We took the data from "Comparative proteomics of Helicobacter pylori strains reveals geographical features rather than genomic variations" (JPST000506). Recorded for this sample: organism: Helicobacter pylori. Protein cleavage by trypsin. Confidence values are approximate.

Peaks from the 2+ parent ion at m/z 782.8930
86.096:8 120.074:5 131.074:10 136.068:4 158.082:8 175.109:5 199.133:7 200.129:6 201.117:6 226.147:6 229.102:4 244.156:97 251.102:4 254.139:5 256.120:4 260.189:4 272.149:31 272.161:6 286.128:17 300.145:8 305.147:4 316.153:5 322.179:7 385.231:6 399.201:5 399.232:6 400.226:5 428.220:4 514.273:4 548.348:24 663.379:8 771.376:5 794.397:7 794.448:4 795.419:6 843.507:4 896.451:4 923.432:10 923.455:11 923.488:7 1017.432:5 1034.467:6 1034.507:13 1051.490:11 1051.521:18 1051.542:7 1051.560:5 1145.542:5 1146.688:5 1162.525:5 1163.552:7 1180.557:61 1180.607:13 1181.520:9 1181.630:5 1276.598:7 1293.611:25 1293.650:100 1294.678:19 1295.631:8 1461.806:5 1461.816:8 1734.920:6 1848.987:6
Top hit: (cam)-TIIEQEMDLLFR
ID confidence: toss-up, 60%
Measured neutral mass: 1563.771 Da
Peak identities:
immonium L/I 86.096
b2 272.161
y2 322.179
y4 548.348
y5 663.379
b6 771.376
y7 923.455
b8 1017.432
y8-NH3 1034.507
y8 1051.521
y9-H2O 1162.525
y9-NH3 1163.552
y9 1180.557
y10-NH3 1276.598
y10 1293.650